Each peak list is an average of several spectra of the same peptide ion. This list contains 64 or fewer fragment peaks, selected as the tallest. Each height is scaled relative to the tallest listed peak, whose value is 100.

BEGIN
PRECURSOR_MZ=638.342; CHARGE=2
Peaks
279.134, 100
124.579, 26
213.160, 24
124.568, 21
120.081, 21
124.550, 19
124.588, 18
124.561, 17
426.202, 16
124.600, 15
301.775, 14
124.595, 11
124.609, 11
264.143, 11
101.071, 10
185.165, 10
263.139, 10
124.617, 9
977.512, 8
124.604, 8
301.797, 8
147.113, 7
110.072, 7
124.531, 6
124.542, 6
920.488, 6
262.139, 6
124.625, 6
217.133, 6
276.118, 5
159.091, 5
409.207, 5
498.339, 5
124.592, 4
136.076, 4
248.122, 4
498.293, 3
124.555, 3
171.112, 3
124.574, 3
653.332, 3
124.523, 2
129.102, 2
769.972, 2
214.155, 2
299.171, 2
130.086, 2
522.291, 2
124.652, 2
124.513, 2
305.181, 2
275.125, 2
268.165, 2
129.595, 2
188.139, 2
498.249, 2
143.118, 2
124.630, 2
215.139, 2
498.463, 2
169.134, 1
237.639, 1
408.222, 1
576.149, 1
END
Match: LGQGPGLMLFDK [highly likely]
Mods: none | Calculated mass: 1274.6693 Da | Explained intensity: 15% | Order not shown by the fragments: L1-G2, P5-L7
Fragment matches:
ion	m/z
y1	147.11
y2	262.14
y3	409.21
y4	522.29
y5	653.33
y8	920.49
y9	977.51
b2	171.11
b3	299.17
y1-H2O	129.10
y1-NH3	130.09
a2	143.12
imm. Q	101.07
imm. F	120.08

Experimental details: Sample organism: Escherichia coli. Fragmentation | HCD.